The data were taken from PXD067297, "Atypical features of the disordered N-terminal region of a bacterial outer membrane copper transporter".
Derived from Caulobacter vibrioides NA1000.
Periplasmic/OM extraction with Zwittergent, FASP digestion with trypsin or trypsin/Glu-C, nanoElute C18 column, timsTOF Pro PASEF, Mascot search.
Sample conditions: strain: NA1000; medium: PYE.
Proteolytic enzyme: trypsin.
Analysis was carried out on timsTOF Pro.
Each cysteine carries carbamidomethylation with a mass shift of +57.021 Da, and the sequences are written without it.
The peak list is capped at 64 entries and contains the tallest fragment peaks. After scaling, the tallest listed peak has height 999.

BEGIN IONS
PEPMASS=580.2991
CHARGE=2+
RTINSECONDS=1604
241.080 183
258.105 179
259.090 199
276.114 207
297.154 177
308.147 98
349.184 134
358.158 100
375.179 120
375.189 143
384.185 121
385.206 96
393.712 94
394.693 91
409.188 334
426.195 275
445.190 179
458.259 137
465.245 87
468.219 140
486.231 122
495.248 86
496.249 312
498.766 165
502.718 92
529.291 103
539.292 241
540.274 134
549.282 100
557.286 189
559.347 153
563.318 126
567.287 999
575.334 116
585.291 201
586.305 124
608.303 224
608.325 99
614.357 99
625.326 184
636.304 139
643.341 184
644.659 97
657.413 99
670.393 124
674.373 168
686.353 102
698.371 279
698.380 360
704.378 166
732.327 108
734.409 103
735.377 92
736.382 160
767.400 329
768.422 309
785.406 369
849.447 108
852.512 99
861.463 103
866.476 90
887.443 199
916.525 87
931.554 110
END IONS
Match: AAQGASVISVQE
ID confidence: fair
Neutral mass: 1158.584 Da
Peak assignments:
258.105,y2-H2O+
259.090,y2-NH3+
276.114,y2+
358.158,y3-NH3+
375.189,y3+
445.190,y4-NH3+
468.219,b6-H2O+
486.231,b6+
557.286,y5-H2O+
567.287,b7-H2O+
585.291,b7+
674.373,y6+
698.380,b8+
767.400,b9-H2O+
785.406,b9+
866.476,b10-H2O+